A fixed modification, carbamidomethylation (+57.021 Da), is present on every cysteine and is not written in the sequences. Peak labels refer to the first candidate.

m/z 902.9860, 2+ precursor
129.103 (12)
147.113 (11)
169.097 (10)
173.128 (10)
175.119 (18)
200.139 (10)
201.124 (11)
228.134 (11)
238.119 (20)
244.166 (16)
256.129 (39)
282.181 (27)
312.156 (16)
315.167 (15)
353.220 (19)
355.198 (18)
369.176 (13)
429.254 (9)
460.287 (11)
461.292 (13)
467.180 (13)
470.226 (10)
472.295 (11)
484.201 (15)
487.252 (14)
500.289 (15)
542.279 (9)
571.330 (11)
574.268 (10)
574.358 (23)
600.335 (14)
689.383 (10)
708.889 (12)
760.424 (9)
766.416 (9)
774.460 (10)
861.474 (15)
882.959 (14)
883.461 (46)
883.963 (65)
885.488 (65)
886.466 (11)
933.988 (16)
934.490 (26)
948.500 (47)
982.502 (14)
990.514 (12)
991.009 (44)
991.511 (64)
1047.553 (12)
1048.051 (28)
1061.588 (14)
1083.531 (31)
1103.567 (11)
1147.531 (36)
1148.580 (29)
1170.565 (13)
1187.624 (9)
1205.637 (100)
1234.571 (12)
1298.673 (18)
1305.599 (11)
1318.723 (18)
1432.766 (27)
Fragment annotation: 147.113 = y1 | 574.358 = y6 | 689.383 = y7 | 760.424 = y8 | 861.474 = y9 | 948.500 = y10 | 1061.588 = y11 | 1205.637 = y13 | 1318.723 = y14 | 1432.766 = y15 | 766.416 = y16 2+ | 487.252 = b5 | 600.335 = b6 | 129.103 = y1-H2O | 1187.624 = y13-H2O | 256.129 = b3-H2O | 355.198 = b4-H2O | 470.226 = b5-NH3 | 315.167 = int(TVN)
Proposed sequence: ATTVNIGSISTADGSALVK [99%]
Modified residues: none
Theoretical neutral mass: 1803.9578 Da
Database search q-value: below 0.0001
From protein: Exosome complex component RRP43 (Exosc8, Q9D753)
Residues: 34-52
Taxon: Mus musculus
Order not shown by the fragments: A1-T3, G7-S8, G14-V18
Likely co-fragmented peptide: APLAFASPPGCM(ox)VM(ox)VPK [z=2] - 169.097 = b2 | 244.166 = y2 | 282.181 = b3 | 353.220 = b4 | 500.289 = b5 | 1147.531 = y10 | 1234.571 = y11 | 1305.599 = y12

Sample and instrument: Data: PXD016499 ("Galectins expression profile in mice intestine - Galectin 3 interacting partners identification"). The origin of the sample is Mus musculus. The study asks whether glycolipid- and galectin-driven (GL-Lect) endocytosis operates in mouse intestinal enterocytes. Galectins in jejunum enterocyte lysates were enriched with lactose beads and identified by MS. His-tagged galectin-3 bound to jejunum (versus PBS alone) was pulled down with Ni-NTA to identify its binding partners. The protease here was trypsin. Fragmented by HCD.